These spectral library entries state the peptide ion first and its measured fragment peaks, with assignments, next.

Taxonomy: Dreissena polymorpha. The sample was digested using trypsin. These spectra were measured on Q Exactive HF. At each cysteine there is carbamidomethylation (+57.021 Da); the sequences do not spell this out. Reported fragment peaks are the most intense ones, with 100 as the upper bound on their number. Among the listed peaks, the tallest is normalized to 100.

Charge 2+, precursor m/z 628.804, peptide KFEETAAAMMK
> Ion at 129.102, int. 100 "y1-H2O"
> Ion at 110.072, int. 51
> Ion at 429.260, int. 31
> Ion at 147.113, int. 28 "y1"
> Ion at 120.081, int. 27 "F immonium"
> Ion at 237.123, int. 25
> Ion at 104.053, int. 21 "M immonium"
> Ion at 175.119, int. 20
> Ion at 278.154, int. 18 "y2"
> Ion at 130.086, int. 17 "y1-NH3"
> Ion at 136.075, int. 17
> Ion at 212.896, int. 16
> Ion at 981.433, int. 15 "y9"
> Ion at 428.758, int. 15
> Ion at 848.424, int. 13 "b8"
> Ion at 1128.497, int. 13 "y10"
> Ion at 399.150, int. 11
> Ion at 929.463, int. 10
> Ion at 480.231, int. 10 "y4"
> Ion at 741.418, int. 10
> Ion at 242.151, int. 10
> Ion at 723.354, int. 9 "y7"
> Ion at 409.193, int. 8 "y3"
> Ion at 551.266, int. 8 "y5"
> Ion at 187.144, int. 7
> Ion at 356.193, int. 7
> Ion at 105.066, int. 4
> Ion at 800.428, int. 4
> Ion at 265.117, int. 4
> Ion at 852.390, int. 4 "y8"
> Ion at 573.259, int. 4
> Ion at 231.149, int. 4
> Ion at 277.118, int. 4
> Ion at 555.243, int. 4
> Ion at 101.072, int. 4
> Ion at 101.108, int. 4 "a1"
> Ion at 993.465, int. 4
> Ion at 299.171, int. 3
> Ion at 284.124, int. 3
> Ion at 979.456, int. 3 "b9"
> Ion at 381.143, int. 3
> Ion at 849.414, int. 3
> Ion at 260.142, int. 3 "y2-H2O"
> Ion at 276.169, int. 3 "b2"
> Ion at 963.430, int. 3 "y9-H2O"
> Ion at 470.219, int. 3
> Ion at 740.417, int. 3
> Ion at 228.133, int. 3
> Ion at 410.204, int. 3
> Ion at 498.218, int. 3
> Ion at 777.383, int. 3 "b7"
> Ion at 426.199, int. 3
> Ion at 620.301, int. 2 "prec-NH3++"
> Ion at 200.140, int. 2
> Ion at 219.112, int. 2
> Ion at 259.143, int. 2 "b2-NH3"
> Ion at 469.275, int. 2
> Ion at 133.043, int. 2
> Ion at 232.188, int. 2
> Ion at 187.106, int. 2
> Ion at 185.056, int. 2
Confidence in the match: confident, 99%

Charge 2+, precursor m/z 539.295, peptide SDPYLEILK
> Ion at 86.097, int. 100 "L/I immonium"
> Ion at 778.474, int. 47 "y6"
> Ion at 438.263, int. 47 "y7++"
> Ion at 233.128, int. 46 "int. PY-CO"
> Ion at 157.060, int. 43
> Ion at 615.409, int. 35 "y5"
> Ion at 147.113, int. 34 "y1"
> Ion at 175.072, int. 34 "a2"
> Ion at 129.102, int. 34 "y1-H2O"
> Ion at 503.251, int. 31 "int. PYLE"
> Ion at 136.075, int. 29 "Y immonium"
> Ion at 120.081, int. 29
> Ion at 84.081, int. 28 "K-NH3 immonium"
> Ion at 110.071, int. 27
> Ion at 261.124, int. 26 "int. PY"
> Ion at 213.153, int. 26
> Ion at 203.066, int. 25 "b2"
> Ion at 183.149, int. 23
> Ion at 875.518, int. 22 "y7"
> Ion at 356.218, int. 20 "int. LEI"
> Ion at 183.113, int. 18
> Ion at 175.118, int. 18
> Ion at 157.133, int. 16
> Ion at 374.206, int. 16 "int. PYL"
> Ion at 115.050, int. 16
> Ion at 173.128, int. 16
> Ion at 130.086, int. 16 "y1-NH3"
> Ion at 300.062, int. 15
> Ion at 616.329, int. 15 "int. PYLEI"
> Ion at 243.134, int. 14 "int. LE"
> Ion at 260.198, int. 13 "y2"
> Ion at 199.181, int. 9
> Ion at 131.081, int. 9
> Ion at 460.249, int. 8
> Ion at 197.128, int. 8
> Ion at 211.144, int. 8
> Ion at 517.274, int. 8
> Ion at 201.124, int. 7
> Ion at 707.352, int. 7
> Ion at 301.058, int. 7
> Ion at 406.196, int. 7 "int. YLE"
> Ion at 502.320, int. 7 "y4"
> Ion at 373.280, int. 6 "y3"
> Ion at 86.106, int. 5
> Ion at 282.180, int. 5
> Ion at 101.071, int. 5
> Ion at 277.155, int. 5 "int. YL"
> Ion at 360.202, int. 5
> Ion at 213.066, int. 5
> Ion at 84.045, int. 5 "E-H2O immonium"
> Ion at 112.087, int. 4
Confidence in the match: confident, 99%